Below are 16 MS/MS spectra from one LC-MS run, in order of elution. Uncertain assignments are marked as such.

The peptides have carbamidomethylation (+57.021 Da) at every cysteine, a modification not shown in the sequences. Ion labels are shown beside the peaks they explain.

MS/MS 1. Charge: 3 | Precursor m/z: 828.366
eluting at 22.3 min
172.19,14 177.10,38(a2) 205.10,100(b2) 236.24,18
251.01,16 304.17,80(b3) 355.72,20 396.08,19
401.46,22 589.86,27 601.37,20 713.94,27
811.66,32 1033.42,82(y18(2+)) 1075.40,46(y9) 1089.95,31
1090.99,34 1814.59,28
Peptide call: GFVLSGDKCVSKESCGCSYEGR isolated at M+1
P(correct): 0.60

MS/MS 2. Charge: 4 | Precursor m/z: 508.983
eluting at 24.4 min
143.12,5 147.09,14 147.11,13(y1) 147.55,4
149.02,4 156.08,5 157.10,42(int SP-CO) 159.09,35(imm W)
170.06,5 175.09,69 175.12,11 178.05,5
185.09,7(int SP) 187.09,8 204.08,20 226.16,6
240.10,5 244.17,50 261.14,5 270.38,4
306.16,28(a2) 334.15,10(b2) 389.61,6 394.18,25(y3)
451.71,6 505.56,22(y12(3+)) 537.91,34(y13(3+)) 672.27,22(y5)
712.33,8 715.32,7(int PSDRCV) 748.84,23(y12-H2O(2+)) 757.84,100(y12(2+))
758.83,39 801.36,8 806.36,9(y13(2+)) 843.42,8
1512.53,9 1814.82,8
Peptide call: FWSPPSDRCVKYDCSK isolated at M+1
P(correct): 0.90
Molecular formula: C89H130N24O27S2
Matched intensity: 55%

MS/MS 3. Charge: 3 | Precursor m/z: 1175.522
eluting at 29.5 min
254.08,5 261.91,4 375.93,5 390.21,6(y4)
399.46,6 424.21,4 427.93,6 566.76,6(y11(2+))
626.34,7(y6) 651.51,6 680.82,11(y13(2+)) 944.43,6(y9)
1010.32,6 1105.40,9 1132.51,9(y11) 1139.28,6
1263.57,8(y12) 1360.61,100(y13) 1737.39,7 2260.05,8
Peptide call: FACGPNEKCQVQDGVQACIPMSTGTCHVSGAR isolated at M+2
P(correct): 0.60

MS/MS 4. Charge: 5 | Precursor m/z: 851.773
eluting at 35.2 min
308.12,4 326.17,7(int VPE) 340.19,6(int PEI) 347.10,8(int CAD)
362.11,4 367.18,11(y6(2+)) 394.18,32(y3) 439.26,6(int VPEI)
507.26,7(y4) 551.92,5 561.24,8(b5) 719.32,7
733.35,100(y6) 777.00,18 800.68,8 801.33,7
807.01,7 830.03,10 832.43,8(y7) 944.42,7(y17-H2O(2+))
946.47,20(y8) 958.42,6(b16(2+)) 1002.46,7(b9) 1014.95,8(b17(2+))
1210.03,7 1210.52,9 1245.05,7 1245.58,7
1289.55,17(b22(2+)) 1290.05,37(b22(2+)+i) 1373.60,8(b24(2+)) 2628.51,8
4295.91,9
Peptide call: KASNCPLACPYHSHYELCGTACPATCADLNVPEICSK isolated at M+3
P(correct): 0.85
Competing matches: KASNCPLACPYHSHYELCGTACPATCADLN[+0.9840]VPEICSK isolated at M+2 (0.05)
The 1 Da shift has two readings: isotope or deamidation.
Molecular formula: C177H275N51O59S6
Matched intensity: 72%
Organism: Salmo salar

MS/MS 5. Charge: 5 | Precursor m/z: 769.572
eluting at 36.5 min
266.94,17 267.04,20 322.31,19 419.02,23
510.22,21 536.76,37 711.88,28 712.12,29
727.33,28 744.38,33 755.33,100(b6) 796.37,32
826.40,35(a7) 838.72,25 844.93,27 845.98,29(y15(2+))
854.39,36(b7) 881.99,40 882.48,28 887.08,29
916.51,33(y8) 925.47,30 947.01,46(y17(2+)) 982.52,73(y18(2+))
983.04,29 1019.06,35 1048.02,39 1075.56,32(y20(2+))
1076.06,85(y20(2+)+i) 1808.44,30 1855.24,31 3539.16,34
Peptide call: SRCFGFVTYSSAEEADAAMAARPHVVDGTNVELKR isolated at M+2
P(correct): 0.60

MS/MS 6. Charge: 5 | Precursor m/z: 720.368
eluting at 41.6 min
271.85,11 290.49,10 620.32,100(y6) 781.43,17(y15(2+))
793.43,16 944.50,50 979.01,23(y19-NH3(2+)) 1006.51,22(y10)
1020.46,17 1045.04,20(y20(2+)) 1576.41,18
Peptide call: VEKLADDFSLMSGLDSPLDTKPKTAESVPTTSSK isolated at M+3
P(correct): 0.60

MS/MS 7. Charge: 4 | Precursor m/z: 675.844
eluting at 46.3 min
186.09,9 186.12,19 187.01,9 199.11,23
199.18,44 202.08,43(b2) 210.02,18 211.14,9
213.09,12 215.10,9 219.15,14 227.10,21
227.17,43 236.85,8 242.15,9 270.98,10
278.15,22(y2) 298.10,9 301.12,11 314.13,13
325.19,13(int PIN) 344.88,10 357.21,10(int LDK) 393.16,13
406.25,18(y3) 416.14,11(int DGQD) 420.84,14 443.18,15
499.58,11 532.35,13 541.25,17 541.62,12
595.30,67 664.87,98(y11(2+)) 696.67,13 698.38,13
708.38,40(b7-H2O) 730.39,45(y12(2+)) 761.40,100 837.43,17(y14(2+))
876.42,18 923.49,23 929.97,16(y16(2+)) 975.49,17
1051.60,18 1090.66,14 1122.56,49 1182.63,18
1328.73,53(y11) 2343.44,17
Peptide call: SNTPINVDGQDVMPEVNRVLDKMK isolated at M+1
P(correct): 0.90
Molecular formula: C113H191N33O39S2
Matched intensity: 34%
Organism: Salmo salar

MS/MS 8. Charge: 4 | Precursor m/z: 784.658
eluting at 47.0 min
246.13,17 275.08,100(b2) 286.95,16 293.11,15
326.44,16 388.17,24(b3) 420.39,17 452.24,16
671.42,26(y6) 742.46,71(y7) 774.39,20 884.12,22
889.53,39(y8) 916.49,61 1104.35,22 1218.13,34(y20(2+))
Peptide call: NCIVLVDSLPYRQWYEAHFATPLGRK isolated at M+2
P(correct): 0.60

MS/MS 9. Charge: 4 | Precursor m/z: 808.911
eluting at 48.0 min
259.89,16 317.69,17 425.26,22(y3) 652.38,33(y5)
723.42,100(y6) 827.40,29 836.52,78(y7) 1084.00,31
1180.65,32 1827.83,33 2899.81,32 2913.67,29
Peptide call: AHYQTELETQGHGTVLDIDGMVIAQVLHR isolated at M+1
P(correct): 0.60

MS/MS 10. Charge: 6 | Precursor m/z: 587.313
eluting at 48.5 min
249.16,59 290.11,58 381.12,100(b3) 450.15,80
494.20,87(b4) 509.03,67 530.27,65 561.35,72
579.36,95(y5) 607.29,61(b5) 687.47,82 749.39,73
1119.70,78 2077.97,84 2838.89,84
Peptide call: GCYIISSPDSNNQSWIEKLLNKYVKPVHVK isolated at M+2
P(correct): 0.55

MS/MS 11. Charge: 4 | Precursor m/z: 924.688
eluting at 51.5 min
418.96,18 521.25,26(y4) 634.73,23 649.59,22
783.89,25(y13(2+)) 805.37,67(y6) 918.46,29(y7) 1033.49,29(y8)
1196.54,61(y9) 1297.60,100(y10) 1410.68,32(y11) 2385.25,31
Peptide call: TTKTEVCSFTKDDDTATGAVGVLTYDLFHMQSR isolated at M+1
P(correct): 0.90
Molecular formula: C158H248N42O56S2
Matched intensity: 80%
Organism: Salmo salar

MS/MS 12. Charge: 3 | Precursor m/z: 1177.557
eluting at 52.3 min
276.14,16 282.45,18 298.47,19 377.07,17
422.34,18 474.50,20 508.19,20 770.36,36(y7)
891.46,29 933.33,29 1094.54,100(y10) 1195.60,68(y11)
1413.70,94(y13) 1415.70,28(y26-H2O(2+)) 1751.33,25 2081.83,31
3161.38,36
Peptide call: FSTGDSSVVFPTDQLGTDYVAFTPVQGPSNMHK isolated at M+1
P(correct): 0.60

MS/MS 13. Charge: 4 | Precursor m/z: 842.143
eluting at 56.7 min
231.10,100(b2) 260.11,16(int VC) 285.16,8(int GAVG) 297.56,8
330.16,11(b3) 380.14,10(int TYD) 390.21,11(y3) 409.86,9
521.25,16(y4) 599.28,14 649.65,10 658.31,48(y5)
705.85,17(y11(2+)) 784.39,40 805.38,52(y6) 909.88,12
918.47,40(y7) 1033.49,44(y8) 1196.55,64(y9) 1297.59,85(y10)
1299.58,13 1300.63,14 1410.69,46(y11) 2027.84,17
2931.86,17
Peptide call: TEVCSFTKDDDTATGAVGVLTYDLFHMQSR isolated at M+1
P(correct): 0.90
Molecular formula: C144H222N38O51S2
Matched intensity: 79%
Organism: Salmo salar

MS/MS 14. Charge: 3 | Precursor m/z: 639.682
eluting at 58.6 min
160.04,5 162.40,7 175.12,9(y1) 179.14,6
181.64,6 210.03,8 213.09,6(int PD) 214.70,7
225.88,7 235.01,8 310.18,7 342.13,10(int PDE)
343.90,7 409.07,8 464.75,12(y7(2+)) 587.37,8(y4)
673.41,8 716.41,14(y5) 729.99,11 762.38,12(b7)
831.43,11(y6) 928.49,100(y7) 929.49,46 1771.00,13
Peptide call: DSFKGLNLIPDEILWR isolated at M+1
P(correct): 0.90
Molecular formula: C89H138N22O25
Matched intensity: 54%

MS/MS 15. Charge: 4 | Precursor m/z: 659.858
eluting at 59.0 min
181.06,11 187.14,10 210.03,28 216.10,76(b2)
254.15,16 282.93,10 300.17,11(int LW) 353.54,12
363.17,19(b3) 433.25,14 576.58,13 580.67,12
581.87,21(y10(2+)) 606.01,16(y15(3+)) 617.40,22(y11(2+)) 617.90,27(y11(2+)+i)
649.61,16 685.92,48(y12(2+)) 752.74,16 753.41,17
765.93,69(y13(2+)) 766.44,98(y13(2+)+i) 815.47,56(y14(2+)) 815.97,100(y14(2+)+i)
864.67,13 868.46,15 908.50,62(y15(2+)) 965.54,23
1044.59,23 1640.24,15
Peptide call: TNFWGTLWVCHALLPLLRPNAR isolated at M+1
P(correct): 0.70
Competing matches: TNFWGTLWVCHALIPLLRPNAR isolated at M+1 (0.20)
The I/L forms fit the peaks equally well.

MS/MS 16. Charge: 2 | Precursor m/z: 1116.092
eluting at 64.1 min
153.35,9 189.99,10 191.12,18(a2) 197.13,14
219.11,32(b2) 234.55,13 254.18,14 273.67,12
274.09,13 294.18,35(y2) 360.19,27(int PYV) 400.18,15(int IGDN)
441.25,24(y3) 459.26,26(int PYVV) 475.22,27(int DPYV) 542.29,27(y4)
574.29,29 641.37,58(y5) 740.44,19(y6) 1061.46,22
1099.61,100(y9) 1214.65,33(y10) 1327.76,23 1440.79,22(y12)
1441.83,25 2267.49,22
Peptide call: AFIGDNTALIDPYVVVTFFK isolated at M+1
P(correct): 0.85
Molecular formula: C108H160N22O29
Matched intensity: 69%
Organism: Salmo salar

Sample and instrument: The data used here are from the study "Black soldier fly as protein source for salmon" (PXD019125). The sample was prepared from Salmo salar. Recorded for this sample: material: skin mucus; time: 7 weeks of feeding. The sample was digested using trypsin. The measurements used Q Exactive as the mass spectrometer and HCD for fragmentation.